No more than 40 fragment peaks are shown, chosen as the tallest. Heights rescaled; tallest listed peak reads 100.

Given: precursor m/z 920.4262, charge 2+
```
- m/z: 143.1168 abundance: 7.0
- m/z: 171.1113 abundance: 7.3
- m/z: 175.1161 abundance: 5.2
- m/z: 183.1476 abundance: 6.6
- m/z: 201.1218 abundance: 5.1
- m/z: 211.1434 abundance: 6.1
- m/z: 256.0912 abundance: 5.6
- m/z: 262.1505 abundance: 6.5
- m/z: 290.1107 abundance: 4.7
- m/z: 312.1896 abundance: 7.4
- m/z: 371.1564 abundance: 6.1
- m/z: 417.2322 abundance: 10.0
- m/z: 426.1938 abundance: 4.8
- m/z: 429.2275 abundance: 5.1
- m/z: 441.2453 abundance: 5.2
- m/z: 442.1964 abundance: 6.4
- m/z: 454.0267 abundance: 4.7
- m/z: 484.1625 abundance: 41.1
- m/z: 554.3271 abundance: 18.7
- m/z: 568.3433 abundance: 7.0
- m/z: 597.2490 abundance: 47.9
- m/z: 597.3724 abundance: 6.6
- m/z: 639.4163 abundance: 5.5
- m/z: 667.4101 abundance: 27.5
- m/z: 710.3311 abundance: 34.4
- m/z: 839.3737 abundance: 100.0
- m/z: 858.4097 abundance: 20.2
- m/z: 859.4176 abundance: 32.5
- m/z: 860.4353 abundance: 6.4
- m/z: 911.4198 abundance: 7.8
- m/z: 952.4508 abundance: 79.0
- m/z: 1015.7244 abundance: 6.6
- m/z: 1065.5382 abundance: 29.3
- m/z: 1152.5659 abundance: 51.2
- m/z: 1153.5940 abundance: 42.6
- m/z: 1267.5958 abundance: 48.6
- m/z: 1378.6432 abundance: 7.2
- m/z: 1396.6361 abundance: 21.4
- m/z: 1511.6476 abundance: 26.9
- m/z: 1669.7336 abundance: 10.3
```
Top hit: GLGTDEDSLIEIIC(+119.00)SR
Conf.: high
Could also be: -
Modifications: cysteinylation on C14 | Theoretical neutral mass: 1838.8390 Da | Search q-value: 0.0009 | Neutral mass: 1838.838 Da | Stretches of unproven order: G1-L2, G3-T4
Ion assignments: 175.12 [y1] | 262.15 [y2] | 484.16 [y3] | 597.25 [y4] | 710.33 [y5] | 839.37 [y6] | 952.45 [y7] | 1065.54 [y8] | 1152.57 [y9] | 1267.60 [y10] | 1396.64 [y11] | 1511.65 [y12] | 1669.73 [y14] | 171.11 [b2] | 1378.64 [y11-H2O] | 426.19 [b5-H2O] | 143.12 [a2] | 911.42 [precursor-H2O(2+)] | 201.12 [internal SL]

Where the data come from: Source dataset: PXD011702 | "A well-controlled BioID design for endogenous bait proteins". This one is from Homo sapiens. Experimental condition: strain: HCT116; material: cells; treatment: doxorubicin and biotin; dose: doxorubicin 1 µM; biotin 50 µM; time: 24 h; medium: McCoy's 5A with dialyzed FBS; extract: streptavidin enrichment of biotinylated proteins. Cleaved with trypsin. Instrument = Q Exactive. Note that fragments of known charge are reported as if singly charged.